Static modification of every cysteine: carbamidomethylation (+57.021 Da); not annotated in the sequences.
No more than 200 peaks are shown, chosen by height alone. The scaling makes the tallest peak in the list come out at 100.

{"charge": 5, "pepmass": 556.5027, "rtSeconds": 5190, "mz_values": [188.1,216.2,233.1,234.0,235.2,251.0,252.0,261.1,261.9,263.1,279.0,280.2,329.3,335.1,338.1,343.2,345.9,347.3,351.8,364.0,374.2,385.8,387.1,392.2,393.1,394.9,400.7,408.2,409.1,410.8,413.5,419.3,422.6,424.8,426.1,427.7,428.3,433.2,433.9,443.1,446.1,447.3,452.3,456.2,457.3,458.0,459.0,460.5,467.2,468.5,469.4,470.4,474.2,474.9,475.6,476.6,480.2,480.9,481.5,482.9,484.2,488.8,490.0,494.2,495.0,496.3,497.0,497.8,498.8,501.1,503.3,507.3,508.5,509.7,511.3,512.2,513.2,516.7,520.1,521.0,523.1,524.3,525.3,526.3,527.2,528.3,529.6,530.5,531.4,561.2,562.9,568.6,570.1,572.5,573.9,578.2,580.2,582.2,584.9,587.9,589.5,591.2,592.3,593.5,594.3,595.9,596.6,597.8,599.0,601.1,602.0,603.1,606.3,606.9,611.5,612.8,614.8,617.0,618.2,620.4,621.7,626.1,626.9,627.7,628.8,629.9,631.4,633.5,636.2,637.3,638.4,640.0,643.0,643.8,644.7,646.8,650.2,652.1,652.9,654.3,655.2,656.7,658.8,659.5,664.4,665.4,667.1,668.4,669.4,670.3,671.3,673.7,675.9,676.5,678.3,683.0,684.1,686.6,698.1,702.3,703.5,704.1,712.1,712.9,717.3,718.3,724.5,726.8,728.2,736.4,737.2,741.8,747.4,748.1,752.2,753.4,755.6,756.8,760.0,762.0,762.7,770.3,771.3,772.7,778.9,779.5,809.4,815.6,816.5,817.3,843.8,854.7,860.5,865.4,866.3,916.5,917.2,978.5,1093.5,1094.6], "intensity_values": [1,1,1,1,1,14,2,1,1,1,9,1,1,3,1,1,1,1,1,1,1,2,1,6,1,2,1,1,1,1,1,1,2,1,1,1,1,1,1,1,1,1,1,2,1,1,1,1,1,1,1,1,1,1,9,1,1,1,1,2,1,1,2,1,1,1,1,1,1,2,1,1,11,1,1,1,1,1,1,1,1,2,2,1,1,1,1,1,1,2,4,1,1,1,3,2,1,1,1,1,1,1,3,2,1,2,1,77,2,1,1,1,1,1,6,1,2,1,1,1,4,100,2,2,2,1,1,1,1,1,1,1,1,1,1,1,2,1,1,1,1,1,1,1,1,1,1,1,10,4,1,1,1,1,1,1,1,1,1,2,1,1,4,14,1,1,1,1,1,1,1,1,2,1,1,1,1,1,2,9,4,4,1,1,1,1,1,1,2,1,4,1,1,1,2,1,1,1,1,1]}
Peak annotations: y5 = 669.4, y5++ = 335.1, y6 +T = 770.3, y6++ = 385.8, y13++ = 712.9, y13+++ = 475.6, y14++ +V = 762.0, y14+++ = 508.5, y15++ +Y = 843.8, y15+++ = 562.9, b2 +DY = 279.0, b3 +L = 392.2, b11++ = 628.8, b5-H2O = 578.2, a2 = 251.0, b3 13C = 393.1, y5 13C = 670.3, y6 13C = 771.3
Peptide call: DYLFGRAGNVYVGGKLQAVTPIRHF
Estimated probability: 99%
Other possibilities: none in contention
Modified residues: none | Cleavages seen: 7 of 24 | Protein's organism: Schizosaccharomyces pombe | Order taken from the database: D1-Y2, F4-V10, G13-V19, P21-F25

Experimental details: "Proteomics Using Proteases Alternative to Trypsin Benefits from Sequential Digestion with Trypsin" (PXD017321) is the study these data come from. Derived from Schizosaccharomyces pombe OY26. The sample: strain: oy26; material: whole cell lysate; extract: in-gel digest with AspN. enzyme=Asp-N. The instrument was LTQ Orbitrap Elite, and the fragmentation method was CID. Fragment tolerance: 0.5 m/z.